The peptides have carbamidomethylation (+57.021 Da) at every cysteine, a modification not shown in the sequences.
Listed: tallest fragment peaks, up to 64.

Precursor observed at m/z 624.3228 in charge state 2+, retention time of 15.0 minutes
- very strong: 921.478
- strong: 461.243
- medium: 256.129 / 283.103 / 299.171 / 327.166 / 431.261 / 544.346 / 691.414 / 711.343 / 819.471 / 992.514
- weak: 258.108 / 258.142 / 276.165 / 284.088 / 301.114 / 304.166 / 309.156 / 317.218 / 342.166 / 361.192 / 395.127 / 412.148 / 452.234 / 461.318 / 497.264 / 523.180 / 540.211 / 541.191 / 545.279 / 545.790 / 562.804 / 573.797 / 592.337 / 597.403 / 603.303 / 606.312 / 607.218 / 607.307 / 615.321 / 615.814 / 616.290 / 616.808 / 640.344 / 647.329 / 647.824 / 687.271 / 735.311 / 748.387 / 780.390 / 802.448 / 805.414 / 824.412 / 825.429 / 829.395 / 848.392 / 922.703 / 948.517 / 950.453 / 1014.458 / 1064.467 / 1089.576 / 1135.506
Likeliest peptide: TGPAPLSYGQTR
Probability correct: 99%
PTMs: none; Elemental formula: C54H86N16O18; Precursor error: +0.4 ppm; Intensity explained: 49%; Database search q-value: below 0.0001; Measured neutral mass: 1246.631 Da; Residues the ladder does not order: P5-L6, S7-Y8, G9-Q10, T11-R12
Annotation: b3 (256.13); y2 (276.17); a4 (299.17); b4-H2O (309.16); b4 (327.17); y8-H2O 2+ (452.23); y4 (461.24); y10 2+ (545.28); y11 2+ (573.80); prec-H2O 2+ (615.32); prec-NH3 2+ (615.81); y6 (711.34); y8 (921.48); y9 (992.51); y10 (1089.58)
Probable co-eluting peptide: IASELMGQDER, charge 2, m/z 624.80; its peaks: y6 (735.31); y7 (848.39); y9 (1064.47); y10 (1135.51)

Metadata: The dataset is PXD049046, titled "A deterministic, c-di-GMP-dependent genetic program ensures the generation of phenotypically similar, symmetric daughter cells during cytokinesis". The biological material was derived from Myxococcus xanthus. The protease used was trypsin. Mass spectrometer: Orbitrap Exploris 480. Fragmentation method: HCD.